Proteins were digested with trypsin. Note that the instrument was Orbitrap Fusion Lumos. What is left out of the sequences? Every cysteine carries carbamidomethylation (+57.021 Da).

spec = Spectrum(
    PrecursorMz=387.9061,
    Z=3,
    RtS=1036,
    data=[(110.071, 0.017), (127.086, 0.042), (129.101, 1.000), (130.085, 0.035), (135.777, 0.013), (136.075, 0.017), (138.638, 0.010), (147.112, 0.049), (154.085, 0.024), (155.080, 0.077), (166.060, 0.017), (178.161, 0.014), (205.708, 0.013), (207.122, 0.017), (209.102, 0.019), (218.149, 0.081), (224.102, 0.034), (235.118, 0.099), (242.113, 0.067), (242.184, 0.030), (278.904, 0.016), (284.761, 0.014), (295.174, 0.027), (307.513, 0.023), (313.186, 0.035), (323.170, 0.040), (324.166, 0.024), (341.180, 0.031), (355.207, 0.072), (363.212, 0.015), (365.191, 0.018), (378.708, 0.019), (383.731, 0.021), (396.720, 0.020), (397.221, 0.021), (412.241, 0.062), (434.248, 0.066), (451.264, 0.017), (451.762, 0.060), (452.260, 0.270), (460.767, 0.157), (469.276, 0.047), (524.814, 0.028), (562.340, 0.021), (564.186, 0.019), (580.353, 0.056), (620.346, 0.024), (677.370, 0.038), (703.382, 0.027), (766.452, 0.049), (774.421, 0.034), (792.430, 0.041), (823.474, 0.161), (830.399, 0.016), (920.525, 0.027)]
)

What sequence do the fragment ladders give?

Precursor m/z 387.9061 at 3+ works out to 1160.696 Da neutral mass.

y ladder from the C-terminus, baseline water + proton = 19.018:
y1 147.112: +128.094 = K
y2 218.149: +71.037 = A
y3 355.207: +137.058 = H
y4 452.260: +97.053 = P
y5 580.353: +128.093 = K
y 766.452: +186.099 = a gap (could be W, or S + V, in either order)
y 823.474: +57.022 = G
y 920.525: +97.051 = P
Spacing between the final y ion and MH+: 241.18 = a gap (could be K + L/I, in either order)

Combined: {241.18}PG{186.099}KPHAK. These steps give only the mass of each gap.

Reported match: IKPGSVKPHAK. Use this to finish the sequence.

241.18: IK, 241.179 by calculation
186.099: SV, 186.100 by calculation
Total: 1160.703 Da calculated, 1160.696 Da from the precursor.

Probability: 99%
Fragment assignments:
110.07	imm H
129.10	y1-H2O
130.09	y1-NH3
147.11	y1
218.15	y2
224.10	internal PGS-H2O
242.11	internal PGS
242.18	b2
307.51	y9^3
341.18	internal PGSV
355.21	y3
363.21	internal KPH
383.73	y7^2
412.24	y8^2
434.25	y4-H2O
451.76	y9-H2O^2
452.26	y4
460.77	y9^2
469.28	internal PGSVK
524.81	y10^2
580.35	y5
766.45	y7
823.47	y8
920.53	y9